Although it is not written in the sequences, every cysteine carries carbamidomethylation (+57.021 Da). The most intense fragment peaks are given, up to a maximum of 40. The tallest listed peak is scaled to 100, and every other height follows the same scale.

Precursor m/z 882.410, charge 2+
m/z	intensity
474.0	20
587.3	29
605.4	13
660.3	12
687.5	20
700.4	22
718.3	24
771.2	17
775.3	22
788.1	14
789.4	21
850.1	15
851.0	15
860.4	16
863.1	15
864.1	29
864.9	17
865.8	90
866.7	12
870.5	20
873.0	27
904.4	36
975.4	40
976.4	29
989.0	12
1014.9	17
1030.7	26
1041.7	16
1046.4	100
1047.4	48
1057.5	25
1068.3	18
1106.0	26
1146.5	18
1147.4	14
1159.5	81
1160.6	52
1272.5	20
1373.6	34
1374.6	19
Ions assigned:
660.3,y_6
775.3,y_7 +D
904.4,y_8 +E
975.4,y_9 +A
1046.4,y_10 +A
1159.5,y_11 +I
1272.5,y_12 +I
605.4,b_6
718.3,b_7 +I
789.4,b_8 +A
860.4,b_9 +A
474.0,b_5-H2O
587.3,b_6-H2O
700.4,b_7-H2O
976.4,y_9 isotope
1047.4,y_10 isotope
1160.6,y_11 isotope
Proposed sequence: ESGM[Oxidation]AIIAAEDLDDAAR
Posterior probability: 0.90
Runners-up: none
Chemical formula: C71H118N20O30S; Explained intensity: 53%; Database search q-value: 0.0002; Protein: Succinate--CoA ligase [ADP-forming] subunit beta, mitochondrial (KP509_13G077600, A0A8T2TJ41); Species: Ceratopteris richardii; Neutral mass: 1762.805 Da

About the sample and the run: The sample was sourced from Ceratopteris richardii. Sample conditions: run type: fraction series; material: frond extract; extract: native extract, size exclusion chromatography. Digestion of the proteins employed trypsin. The mass spectrometer used for acquisition was Orbitrap Fusion. Fragment tolerance: 0.5 m/z.